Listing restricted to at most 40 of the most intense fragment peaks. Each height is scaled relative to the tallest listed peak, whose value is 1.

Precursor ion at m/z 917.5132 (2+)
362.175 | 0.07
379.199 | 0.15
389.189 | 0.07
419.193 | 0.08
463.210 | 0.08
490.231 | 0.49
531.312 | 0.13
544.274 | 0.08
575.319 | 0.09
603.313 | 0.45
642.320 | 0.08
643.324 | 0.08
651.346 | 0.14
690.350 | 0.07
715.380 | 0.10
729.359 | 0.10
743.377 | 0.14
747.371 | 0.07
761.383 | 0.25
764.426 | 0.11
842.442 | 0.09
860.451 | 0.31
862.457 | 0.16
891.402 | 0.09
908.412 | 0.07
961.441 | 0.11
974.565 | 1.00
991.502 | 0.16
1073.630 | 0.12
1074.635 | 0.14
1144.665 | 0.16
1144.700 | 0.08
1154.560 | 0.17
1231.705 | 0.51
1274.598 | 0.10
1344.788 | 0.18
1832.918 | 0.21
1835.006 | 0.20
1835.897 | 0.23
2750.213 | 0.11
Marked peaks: y5 (651.35); y6 +I (764.43); y8 +PL (974.57); y9 +V (1073.63); y10 +A (1144.67); y11 +S (1231.71); y12 +I (1344.79); b3 +TM[+15.9949]L (362.18); b4 +Q (490.23); b5 +I (603.31); b6 +S (690.35); b7 +A (761.38); b8 +V (860.45); b7-H2O (743.38); b8-H2O (842.44); a5 (575.32); y9 13C (1074.64)
Shortlist:
1. TM[+15.9949]LQISAVPLINNYIK [0.85]
2. TM[+15.9949]LQLSAVPLINNYIK [0.10]
PTMs: oxidation on M2; Elemental formula: C83H140N20O24S; Theoretical neutral mass: 1833.0070 Da

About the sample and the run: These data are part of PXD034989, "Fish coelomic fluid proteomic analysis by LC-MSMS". Proteins were proteolysed with trypsin. Acquired on timsTOF Pro.